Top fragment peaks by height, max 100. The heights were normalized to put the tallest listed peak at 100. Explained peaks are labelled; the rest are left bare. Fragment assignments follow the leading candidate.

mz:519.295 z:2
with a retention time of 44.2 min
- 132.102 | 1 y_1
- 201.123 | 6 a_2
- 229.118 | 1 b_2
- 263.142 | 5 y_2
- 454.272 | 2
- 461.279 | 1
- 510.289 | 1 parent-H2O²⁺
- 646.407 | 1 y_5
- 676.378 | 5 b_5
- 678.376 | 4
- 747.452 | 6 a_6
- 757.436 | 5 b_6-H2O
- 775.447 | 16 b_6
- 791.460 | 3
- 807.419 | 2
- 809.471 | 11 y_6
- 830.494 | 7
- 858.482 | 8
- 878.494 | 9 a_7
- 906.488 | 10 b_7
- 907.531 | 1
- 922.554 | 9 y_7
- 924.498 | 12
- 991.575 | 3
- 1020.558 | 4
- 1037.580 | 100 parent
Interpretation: DLYRKVML
Confidence: 99%
Mods: none | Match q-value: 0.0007 | Residues whose order the peaks leave open: R4-K5

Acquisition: This one is from Homo sapiens. The study asks whether proteasome-catalyzed peptide cis-splicing generates HLA class I-bound HIV-1 epitopes on infected cells. HLA-I peptides were immunoprecipitated from HIV-1-infected and uninfected human cell lines (C8166 T cells and CD4.221 single HLA allele transfectants) and sequenced de novo by LC-MS/MS to find spliced viral peptides. Conditions of this sample: strain: C8166; material: T cell line cells; treatment: uninfected; extract: HLA class I-bound peptides (W6/32 immunoprecipitation). The analysis was done without digesting the sample with a protease. Instrument = Orbitrap Fusion Lumos.